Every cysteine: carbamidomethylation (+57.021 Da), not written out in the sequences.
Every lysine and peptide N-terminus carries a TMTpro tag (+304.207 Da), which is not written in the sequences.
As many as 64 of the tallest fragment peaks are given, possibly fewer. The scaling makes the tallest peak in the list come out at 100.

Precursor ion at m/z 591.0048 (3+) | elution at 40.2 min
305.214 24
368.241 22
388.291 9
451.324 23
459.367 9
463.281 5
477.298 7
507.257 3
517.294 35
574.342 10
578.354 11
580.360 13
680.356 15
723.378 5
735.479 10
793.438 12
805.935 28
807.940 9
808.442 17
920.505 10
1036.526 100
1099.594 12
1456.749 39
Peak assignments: y1 at 451.324, y3 at 735.479, y3++ at 368.241, b2 at 517.294, b3 at 680.356, b4 at 793.438, b7 at 1036.526, cleaved tag at 305.214
Candidate: PDYLGADQRK
Reliability: 0.98
Lower-ranked matches: nothing close
Mods: only the fixed ones
Backbone bonds with an ion: 5 of 9
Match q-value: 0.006
Taxon: Homo sapiens
Order not fixed by the main ion series: P1-D2, G5-D7, Q8-R9

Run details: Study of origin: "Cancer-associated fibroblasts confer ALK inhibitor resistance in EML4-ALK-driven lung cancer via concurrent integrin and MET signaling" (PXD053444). Sample organism: Homo sapiens. The study asks how cancer-associated fibroblasts make EML4-ALK-driven non-small cell lung cancer cells resistant to ALK kinase inhibitors. Cell-type-specific labelling with amino acid precursors (CTAP) was combined with TMTpro 16-plex expression proteomics to compare cancer cells in monoculture and in coculture with fibroblasts, treated with vehicle (DMSO) or an ALK inhibitor, with 4 replicates each. All runs here are high-pH fractions of one multiplexed pool. Recorded for this sample: run type: fraction series; extract: whole proteome (no phospho-enrichment); tmt channels: vehicle (DMSO) or ALK inhibitor (AL1), monoculture or coculture with fibroblasts, 4 replicates each; fraction: 14. The digest was prepared with trypsin. Which instrument? Q Exactive.